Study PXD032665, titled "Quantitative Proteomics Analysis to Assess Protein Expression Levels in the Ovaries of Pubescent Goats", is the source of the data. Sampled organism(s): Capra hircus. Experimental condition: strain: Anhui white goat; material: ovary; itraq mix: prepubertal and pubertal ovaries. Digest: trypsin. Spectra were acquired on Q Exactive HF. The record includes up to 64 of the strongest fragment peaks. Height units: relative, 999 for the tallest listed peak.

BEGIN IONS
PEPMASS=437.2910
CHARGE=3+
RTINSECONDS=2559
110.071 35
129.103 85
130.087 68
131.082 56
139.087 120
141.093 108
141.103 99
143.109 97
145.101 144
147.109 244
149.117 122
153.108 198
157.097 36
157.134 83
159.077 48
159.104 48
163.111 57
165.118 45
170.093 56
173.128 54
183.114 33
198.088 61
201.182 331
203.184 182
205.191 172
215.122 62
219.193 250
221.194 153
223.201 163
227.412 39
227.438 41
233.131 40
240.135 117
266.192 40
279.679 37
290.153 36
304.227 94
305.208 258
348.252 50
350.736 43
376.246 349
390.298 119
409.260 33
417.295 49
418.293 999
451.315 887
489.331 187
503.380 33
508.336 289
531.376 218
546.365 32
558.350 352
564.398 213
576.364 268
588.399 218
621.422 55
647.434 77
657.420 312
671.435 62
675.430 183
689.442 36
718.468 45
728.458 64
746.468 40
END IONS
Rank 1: [iTRAQ8plex]-LLGSALK[iTRAQ8plex]
Certainty: likely
Runners-up: [iTRAQ8plex]-LASLGLK[iTRAQ8plex], long shot
Neutral mass: 1308.851 Da
Identified fragments (top candidate): {"418.293": "b1", "451.315": "y1", "657.420": "b4-H2O", "305.208": "tag ion", "531.376": "b2", "588.399": "b3", "564.398": "y2", "675.430": "b4", "390.298": "a1", "647.434": "a4", "728.458": "b5-H2O", "718.468": "a5", "746.468": "b5", "503.380": "a2"}